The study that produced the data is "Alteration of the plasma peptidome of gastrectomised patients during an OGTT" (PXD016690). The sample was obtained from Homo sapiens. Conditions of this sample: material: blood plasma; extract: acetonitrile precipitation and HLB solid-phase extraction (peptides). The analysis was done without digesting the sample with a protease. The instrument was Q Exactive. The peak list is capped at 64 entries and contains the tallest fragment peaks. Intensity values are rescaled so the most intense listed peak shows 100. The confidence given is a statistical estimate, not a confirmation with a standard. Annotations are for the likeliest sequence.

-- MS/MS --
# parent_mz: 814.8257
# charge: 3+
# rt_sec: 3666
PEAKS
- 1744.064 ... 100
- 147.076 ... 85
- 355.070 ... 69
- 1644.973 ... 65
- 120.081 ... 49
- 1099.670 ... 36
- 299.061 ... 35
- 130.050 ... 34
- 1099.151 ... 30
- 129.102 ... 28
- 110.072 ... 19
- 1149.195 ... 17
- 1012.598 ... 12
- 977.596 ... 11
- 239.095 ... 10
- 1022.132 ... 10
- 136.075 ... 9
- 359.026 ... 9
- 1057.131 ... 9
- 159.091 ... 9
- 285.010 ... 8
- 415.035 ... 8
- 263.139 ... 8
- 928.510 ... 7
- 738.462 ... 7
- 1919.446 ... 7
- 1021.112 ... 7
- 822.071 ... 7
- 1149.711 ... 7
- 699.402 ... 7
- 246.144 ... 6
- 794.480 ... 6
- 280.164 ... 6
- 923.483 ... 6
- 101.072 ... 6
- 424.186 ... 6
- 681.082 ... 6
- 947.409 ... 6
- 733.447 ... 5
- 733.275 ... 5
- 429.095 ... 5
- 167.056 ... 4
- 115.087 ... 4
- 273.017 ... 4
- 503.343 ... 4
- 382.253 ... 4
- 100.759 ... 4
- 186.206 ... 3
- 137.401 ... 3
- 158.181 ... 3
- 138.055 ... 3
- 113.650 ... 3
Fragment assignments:
- y1 +Q, 147.08
- y2 +V, 246.14
- y7, 699.40
- b3 +KPR, 382.25
- b14²⁺, 794.48
- b15 +G, 1644.97
- b16 +V, 1744.06
- b18²⁺ +PL, 977.60
- b19²⁺ +S, 1021.11
- b21²⁺ +VG, 1099.15
- y1-NH3, 130.05
- y22-NH3²⁺, 1149.20
- b19-NH3²⁺, 1012.60
- imm Q, 101.07
- imm H, 110.07
- imm F, 120.08
Candidate sequences:
1) KPRLLLFSPSVVHLGVPLSVGVQ (prob. 90%)
Modifications: none
Chemical formula: C115H192N30O28
Monoisotopic mass: 2441.4522 Da
Error: +1.2 ppm
Bond coverage: 8 of 22
Observed mass: 2441.455 Da